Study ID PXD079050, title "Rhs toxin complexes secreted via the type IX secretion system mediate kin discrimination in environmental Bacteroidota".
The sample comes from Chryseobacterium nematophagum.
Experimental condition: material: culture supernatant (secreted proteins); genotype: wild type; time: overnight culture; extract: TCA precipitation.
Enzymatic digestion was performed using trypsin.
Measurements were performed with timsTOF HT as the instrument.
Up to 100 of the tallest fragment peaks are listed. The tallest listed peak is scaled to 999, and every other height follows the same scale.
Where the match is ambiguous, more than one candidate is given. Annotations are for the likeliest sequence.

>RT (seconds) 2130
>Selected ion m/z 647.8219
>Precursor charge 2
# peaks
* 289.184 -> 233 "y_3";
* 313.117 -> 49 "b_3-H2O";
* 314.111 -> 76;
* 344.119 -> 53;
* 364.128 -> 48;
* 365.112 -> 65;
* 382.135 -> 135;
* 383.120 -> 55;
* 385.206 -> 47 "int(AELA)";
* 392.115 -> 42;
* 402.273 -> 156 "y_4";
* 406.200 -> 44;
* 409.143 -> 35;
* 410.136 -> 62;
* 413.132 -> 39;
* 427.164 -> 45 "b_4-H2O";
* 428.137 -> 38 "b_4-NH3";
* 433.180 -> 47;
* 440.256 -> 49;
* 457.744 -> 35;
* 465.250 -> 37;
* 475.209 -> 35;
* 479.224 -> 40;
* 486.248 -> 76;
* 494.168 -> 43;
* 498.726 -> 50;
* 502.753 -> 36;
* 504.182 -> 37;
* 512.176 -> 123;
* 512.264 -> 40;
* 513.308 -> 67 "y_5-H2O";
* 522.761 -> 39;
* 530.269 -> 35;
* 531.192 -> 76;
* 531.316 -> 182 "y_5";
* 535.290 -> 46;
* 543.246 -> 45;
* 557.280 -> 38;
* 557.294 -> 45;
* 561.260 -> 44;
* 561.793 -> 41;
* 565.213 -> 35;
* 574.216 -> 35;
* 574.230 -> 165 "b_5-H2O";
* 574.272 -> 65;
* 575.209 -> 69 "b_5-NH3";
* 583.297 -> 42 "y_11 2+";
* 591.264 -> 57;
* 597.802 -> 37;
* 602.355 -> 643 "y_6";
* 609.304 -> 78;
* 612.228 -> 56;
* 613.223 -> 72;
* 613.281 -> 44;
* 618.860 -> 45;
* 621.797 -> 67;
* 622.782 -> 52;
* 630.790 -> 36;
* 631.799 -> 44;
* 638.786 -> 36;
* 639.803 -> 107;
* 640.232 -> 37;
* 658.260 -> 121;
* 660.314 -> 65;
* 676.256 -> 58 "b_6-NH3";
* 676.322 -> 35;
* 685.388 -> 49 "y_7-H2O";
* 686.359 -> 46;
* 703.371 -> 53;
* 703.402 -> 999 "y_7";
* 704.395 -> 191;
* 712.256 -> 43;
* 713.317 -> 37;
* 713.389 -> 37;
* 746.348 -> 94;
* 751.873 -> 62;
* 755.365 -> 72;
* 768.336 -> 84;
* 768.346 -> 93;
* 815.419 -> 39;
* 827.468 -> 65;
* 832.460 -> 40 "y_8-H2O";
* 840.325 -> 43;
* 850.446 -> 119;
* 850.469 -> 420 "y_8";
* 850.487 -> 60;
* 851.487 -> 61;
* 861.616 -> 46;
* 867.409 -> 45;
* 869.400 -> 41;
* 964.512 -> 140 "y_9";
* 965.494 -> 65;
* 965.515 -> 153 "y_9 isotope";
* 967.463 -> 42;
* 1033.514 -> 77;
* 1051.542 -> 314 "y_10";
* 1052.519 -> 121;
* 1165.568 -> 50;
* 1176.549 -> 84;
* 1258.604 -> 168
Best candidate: ENSNFTAELAAK
Match confidence: 99%
Mods: none; Formula: C55H87N15O21; Calculated mass: 1293.6201 Da; Share of listed intensity explained: 45%; Cleavages seen: 9 of 11; Residues the ladder does not order: A10-K12